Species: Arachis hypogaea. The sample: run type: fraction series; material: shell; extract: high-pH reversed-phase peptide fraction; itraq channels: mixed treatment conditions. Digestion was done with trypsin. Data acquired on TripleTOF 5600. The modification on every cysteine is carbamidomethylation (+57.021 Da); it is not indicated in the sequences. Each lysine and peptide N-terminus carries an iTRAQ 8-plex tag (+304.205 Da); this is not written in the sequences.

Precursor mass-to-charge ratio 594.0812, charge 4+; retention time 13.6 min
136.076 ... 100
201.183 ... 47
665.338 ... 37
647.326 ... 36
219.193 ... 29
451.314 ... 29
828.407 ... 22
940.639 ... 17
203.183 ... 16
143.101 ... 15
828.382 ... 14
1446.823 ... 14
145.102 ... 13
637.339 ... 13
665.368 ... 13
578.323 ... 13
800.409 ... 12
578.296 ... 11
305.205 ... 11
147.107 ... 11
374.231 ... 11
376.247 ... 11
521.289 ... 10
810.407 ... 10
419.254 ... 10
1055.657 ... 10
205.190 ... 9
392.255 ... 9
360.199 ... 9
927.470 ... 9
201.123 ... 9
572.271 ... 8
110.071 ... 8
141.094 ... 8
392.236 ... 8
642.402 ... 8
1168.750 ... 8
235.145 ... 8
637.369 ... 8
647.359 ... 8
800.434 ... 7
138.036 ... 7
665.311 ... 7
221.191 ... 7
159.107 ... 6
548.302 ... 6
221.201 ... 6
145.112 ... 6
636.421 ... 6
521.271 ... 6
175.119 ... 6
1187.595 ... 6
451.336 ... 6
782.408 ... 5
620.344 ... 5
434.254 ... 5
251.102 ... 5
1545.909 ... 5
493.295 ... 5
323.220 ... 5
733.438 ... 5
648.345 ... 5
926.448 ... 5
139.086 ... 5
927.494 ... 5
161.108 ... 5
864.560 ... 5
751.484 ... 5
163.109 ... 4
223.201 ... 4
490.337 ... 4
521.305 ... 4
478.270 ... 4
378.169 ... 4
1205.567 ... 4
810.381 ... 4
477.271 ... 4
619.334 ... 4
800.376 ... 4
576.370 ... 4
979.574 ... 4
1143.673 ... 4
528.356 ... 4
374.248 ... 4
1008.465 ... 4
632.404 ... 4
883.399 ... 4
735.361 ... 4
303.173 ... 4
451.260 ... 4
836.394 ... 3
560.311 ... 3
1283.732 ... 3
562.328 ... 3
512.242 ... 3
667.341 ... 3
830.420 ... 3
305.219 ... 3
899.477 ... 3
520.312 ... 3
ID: SEGSYVYDIN(deam)GKK
Confidence: very high, 99%
Competing matches: none
PTMs: deamidation on N10 | Formula: C85[13C]21H169N24[15N]3O33 | Share of listed intensity explained: 36% | Cleavages seen: 9 of 12 | Precursor neutral mass: 2372.296 Da
Identified fragments: 451.314 = y1, 940.639 = y3, 1055.657 = y4, 1168.750 = y5, 642.402 = y6++, 1446.823 = y7, 1545.909 = y8, 521.289 = b2, 665.338 = b4, 828.407 = b5, 927.470 = b6, 1205.567 = b8, 576.370 = y5-NH3++, 647.326 = b4-H2O, 810.381 = b5-H2O, 493.295 = a2, 800.409 = a5, 899.477 = a6, 136.076 = Imm-Y